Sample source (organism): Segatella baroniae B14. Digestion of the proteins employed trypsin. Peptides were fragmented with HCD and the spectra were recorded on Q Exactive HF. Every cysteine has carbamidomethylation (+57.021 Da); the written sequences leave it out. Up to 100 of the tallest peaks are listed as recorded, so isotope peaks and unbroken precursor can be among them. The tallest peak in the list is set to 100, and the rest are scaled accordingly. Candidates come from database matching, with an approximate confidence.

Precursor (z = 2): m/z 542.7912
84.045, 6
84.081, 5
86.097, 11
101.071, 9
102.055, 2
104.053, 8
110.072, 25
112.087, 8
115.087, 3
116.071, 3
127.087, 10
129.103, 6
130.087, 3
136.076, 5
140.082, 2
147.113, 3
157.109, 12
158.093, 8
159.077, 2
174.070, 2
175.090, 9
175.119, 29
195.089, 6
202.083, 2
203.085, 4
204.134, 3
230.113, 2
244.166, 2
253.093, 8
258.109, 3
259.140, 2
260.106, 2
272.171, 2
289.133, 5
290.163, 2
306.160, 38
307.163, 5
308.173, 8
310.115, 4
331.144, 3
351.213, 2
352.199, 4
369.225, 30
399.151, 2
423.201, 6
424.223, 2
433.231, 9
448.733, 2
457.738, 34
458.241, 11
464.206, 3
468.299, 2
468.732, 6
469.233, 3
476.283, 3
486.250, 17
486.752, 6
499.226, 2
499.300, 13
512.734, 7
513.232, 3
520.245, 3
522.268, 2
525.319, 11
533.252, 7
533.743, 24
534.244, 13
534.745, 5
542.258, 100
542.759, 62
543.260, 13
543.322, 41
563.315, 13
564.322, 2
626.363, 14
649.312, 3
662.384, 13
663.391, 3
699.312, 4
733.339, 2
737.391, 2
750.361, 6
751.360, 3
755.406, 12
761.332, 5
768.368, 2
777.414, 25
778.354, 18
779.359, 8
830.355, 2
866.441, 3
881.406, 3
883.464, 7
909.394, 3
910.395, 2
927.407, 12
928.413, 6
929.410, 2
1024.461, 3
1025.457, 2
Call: LGHDVSSITR (99%)
Mods: none; Calculated mass: 1083.5673 Da; Protein: Uncharacterized protein (PBR_1728, D8DW07); Protein positions: 471-480; Protein's organism: Segatella baroniae; Residues the ladder does not order: S7-T9
Peak assignments: [(86.097, "immonium L/I"), (110.072, "immonium H"), (112.087, "immonium R-NH3"), (157.109, "y1-H2O"), (158.093, "y1-NH3"), (175.119, "y1"), (259.140, "y2-NH3"), (290.163, "b3-H2O"), (308.173, "b3"), (310.115, "int(GHD)"), (423.201, "b4"), (448.733, "y8-H2O++"), (457.738, "y8++"), (458.241, "y8++ isotope"), (476.283, "y4"), (486.250, "y9++"), (486.752, "y9++ isotope"), (522.268, "b5"), (563.315, "y5"), (564.322, "y5 isotope"), (662.384, "y6"), (663.391, "y6 isotope"), (777.414, "y7")]
Further peaks fit a co-eluting peptide: AMQETGVPPR/2 at m/z 543.27, with b2 203.085, y2 272.171, b3 331.144, y3 369.225, y5 525.319, y6 626.363, y7 755.406, y8 883.464